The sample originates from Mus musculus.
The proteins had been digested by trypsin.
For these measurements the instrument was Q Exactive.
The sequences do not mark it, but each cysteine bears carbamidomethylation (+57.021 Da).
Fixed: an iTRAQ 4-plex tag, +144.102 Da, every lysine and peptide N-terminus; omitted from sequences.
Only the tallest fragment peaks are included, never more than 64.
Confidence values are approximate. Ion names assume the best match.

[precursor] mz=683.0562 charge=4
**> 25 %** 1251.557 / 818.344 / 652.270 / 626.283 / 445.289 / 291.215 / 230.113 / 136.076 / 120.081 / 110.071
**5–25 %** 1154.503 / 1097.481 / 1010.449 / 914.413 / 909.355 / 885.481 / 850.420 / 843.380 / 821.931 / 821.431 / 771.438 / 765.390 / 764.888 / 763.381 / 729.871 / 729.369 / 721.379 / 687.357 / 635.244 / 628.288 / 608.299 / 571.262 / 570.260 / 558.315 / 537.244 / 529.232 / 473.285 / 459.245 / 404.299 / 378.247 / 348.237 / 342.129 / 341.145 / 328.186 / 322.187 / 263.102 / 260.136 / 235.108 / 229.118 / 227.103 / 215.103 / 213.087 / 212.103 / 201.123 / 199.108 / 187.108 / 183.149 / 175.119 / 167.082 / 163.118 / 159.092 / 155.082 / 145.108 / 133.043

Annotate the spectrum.
175.119,y1
322.187,y2
459.245,y3
558.315,y4
687.357,y5
850.420,y6
1010.449,y7
1097.481,y8
1154.503,y9
1251.557,y10
626.283,y10++
260.136,b1
537.244,b3
652.270,b4
909.355,b6
635.244,b4-NH3
155.082,PG internal
187.108,DV-CO internal
199.108,EP-CO internal
201.123,LD-CO internal
213.087,DP internal
215.103,DV internal
227.103,EP internal
229.118,LD internal
328.186,LDV internal
110.071,imm(H)
120.081,imm(F)
133.043,imm(C(cam))
136.076,imm(Y)
145.108,intact tag

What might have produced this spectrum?
DYNDPCLLDVEPGSCYEVHFR
Match confidence: near certain

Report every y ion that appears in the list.
y1, y2, y3, y4, y5, y6, y7, y8, y9 and y10.

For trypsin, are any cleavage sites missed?
Zero missed sites.

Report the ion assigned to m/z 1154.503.
The signal at m/z 1154.503 corresponds to y9, namely the last 9 residues (GSCYEVHFR), charge 1+.

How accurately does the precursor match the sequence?
By calculation the m/z is 683.0578, which means an error of -2.3 ppm.